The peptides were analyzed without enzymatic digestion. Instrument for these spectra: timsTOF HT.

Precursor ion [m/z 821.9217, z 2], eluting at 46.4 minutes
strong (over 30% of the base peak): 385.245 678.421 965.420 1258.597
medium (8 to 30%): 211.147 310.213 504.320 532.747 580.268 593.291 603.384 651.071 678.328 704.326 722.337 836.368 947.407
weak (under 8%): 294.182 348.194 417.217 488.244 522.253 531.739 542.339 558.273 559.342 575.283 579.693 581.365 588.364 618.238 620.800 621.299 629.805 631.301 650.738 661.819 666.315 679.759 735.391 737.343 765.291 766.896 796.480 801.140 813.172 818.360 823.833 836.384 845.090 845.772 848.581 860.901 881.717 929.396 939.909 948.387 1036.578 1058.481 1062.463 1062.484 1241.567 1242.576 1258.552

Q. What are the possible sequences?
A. SLFSSAENEPPVPLVG
Confidence in the match: 0.99

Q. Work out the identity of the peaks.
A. [(294.182, "internal PPV"), (310.213, "internal VPL"), (348.194, "b3"), (385.245, "y4"), (417.217, "b4-H2O"), (504.320, "internal PPVPL"), (522.253, "b5"), (575.283, "b6-H2O"), (581.365, "y6"), (593.291, "b6"), (603.384, "internal PPVPLV"), (678.421, "y7"), (704.326, "b7-H2O"), (722.337, "b7"), (818.360, "b8-H2O"), (836.384, "b8"), (947.407, "b9-H2O"), (948.387, "b9-NH3"), (965.420, "b9"), (1062.484, "b10"), (1241.567, "b12-NH3"), (1242.576, "b12-NH3 13C"), (1258.597, "b12")]

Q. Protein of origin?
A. Carbonic anhydrase 3 (Ca3, P16015), residues 227 to 242.

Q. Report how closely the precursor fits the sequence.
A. Against the calculated m/z of 821.9198, the error is +2.3 ppm.

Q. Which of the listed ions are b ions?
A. b3, b5, b6, b7, b8, b9, b10 and b12.